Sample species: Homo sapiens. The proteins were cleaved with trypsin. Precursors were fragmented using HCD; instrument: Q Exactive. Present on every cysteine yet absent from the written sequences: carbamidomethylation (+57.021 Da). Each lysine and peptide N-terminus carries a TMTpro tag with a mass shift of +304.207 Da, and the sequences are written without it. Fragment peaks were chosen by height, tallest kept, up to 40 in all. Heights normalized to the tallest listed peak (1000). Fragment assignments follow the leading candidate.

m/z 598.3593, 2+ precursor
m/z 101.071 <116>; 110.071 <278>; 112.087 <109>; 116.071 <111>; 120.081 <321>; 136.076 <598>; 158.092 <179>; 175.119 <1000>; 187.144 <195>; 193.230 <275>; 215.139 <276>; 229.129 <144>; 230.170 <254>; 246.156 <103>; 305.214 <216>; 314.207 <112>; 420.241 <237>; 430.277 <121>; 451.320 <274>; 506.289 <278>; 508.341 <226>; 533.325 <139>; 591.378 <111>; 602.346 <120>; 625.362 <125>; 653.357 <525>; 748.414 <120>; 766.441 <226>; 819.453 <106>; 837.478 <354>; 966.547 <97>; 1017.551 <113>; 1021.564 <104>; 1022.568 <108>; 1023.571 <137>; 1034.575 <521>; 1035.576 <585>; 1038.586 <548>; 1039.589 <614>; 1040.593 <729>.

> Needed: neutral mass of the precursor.
The m/z less the proton mass (1.00728), all multiplied by 2, is 1194.704 Da.

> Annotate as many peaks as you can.
175.12: y1; 246.16: y2; 430.28: y4; 506.29: b2; 653.36: b3; 766.44: b4; 837.48: b5; 158.09: y1-NH3; 229.13: y2-NH3; 625.36: a3; 112.09: imm(R-NH3); 120.08: imm(F); 305.21: tag ion

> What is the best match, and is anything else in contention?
{"SNFLALAR": 0.99}